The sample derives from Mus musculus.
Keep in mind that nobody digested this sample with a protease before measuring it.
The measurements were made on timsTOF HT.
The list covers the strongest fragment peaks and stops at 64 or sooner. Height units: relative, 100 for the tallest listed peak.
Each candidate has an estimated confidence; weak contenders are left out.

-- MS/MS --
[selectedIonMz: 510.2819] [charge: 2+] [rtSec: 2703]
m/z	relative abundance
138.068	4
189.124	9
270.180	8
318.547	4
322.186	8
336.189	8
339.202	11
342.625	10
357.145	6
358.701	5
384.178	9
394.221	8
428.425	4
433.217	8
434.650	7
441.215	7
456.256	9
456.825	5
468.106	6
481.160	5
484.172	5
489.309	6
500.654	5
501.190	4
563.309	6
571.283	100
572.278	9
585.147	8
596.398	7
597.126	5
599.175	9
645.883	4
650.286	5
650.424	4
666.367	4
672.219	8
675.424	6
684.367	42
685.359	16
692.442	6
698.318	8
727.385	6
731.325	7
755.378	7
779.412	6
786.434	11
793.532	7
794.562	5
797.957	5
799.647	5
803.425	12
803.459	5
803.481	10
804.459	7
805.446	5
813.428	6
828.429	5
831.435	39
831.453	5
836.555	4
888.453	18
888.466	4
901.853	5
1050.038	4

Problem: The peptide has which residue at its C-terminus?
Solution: It is leucine or isoleucine (L/I).

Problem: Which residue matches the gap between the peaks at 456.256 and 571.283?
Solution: Gap 115.027: aspartate (D), residue mass 115.027.

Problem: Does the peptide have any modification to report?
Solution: Modifications to report: none.

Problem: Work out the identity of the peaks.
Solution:
189.124 y2
336.189 y3
456.256 b4
571.283 b5
684.367 b6
813.428 b7-H2O
831.435 b7
888.453 b8

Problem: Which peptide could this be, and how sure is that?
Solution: RGLEDLFGL, 99%